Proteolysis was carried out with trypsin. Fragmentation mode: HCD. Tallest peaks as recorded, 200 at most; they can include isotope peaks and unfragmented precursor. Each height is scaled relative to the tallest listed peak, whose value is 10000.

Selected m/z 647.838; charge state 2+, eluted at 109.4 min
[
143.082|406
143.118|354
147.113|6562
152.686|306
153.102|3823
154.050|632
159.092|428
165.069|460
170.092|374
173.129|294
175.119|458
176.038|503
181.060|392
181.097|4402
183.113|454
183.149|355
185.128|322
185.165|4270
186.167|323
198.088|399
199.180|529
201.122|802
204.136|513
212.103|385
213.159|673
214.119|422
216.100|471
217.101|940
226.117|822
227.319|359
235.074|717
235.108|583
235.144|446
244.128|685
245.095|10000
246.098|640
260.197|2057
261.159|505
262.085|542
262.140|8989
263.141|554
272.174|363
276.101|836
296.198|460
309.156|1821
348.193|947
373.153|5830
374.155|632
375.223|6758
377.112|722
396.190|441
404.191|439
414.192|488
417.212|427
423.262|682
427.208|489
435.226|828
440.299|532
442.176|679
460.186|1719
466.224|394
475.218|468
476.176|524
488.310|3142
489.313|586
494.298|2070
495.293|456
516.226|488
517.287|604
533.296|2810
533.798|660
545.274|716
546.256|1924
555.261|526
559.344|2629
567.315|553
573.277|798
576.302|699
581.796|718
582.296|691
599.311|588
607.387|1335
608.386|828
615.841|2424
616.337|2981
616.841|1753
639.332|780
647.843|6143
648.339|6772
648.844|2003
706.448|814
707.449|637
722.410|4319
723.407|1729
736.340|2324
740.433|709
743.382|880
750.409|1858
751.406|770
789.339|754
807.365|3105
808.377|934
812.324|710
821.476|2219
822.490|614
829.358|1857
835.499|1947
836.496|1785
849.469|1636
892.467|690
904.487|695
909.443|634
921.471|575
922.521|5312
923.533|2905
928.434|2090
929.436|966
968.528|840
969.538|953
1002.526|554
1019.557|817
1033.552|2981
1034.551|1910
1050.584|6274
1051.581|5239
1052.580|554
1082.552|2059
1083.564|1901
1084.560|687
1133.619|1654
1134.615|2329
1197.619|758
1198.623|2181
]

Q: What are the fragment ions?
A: 147.11 [y1] | 262.14 [y2] | 375.22 [y3] | 488.31 [y4] | 559.34 [y5] | 722.41 [y6] | 835.50 [y7] | 922.52 [y8] | 1050.58 [y9] | 1197.62 [y10] | 599.31 [y10^2] | 245.10 [b2] | 373.15 [b3] | 460.19 [b4] | 573.28 [b5] | 736.34 [b6] | 807.37 [b7] | 1033.55 [b9] | 244.13 [y2-H2O] | 517.29 [y9-NH3^2] | 1133.62 [y10-CH4SO] | 567.32 [y10-CH4SO^2] | 181.10 [b2-CH4SO] | 309.16 [b3-CH4SO] | 396.19 [b4-CH4SO] | 442.18 [b4-H2O] | 555.26 [b5-H2O] | 969.54 [b9-CH4SO] | 217.10 [a2] | 545.27 [a5] | 615.84 [prec-CH4SO^2] | 639.33 [prec-NH3^2] | 647.84 [prec^2] | 173.13 [int(SL-CO)] | 183.11 [int(SL-H2O)] | 185.13 [int(AL)] | 198.09 [int(QS-H2O)] | 201.12 [int(SL)] | 216.10 [int(QS)] | 235.11 [int(YA)] | 276.10 [int(M(+15.99)Q)] | 348.19 [int(LYA)] | 435.23 [int(SLYA)] | 246.10 [b2 iso1] | 263.14 [y2 iso1] | 374.16 [b3 iso1] | 489.31 [y4 iso1] | 616.34 [prec-CH4SO^2 iso1] | 616.84 [prec-CH4SO^2 iso2] | 648.34 [prec^2 iso1] | 648.84 [prec^2 iso2] | 723.41 [y6 iso1] | 836.50 [y7 iso1] | 1034.55 [b9 iso1] | 1051.58 [y9 iso1] | 1052.58 [y9 iso2] | 1134.62 [y10-CH4SO iso1]

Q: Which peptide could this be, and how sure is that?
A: PM(+15.99)QSLYALLDK (99%)

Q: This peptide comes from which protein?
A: Nitrogen fixation protein NifA (AZI86_05865, A0A150WQ67, Bdellovibrio bacteriovorus), residues 207 to 217; the same sequence is also encoded elsewhere (other genes: 3).

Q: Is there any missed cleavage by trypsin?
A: Zero missed sites.

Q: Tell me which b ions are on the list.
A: b2, b3, b4, b5, b6, b7 and b9.

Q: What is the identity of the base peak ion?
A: m/z 245.095: b2, the first 2 residues (PM), charge 1+.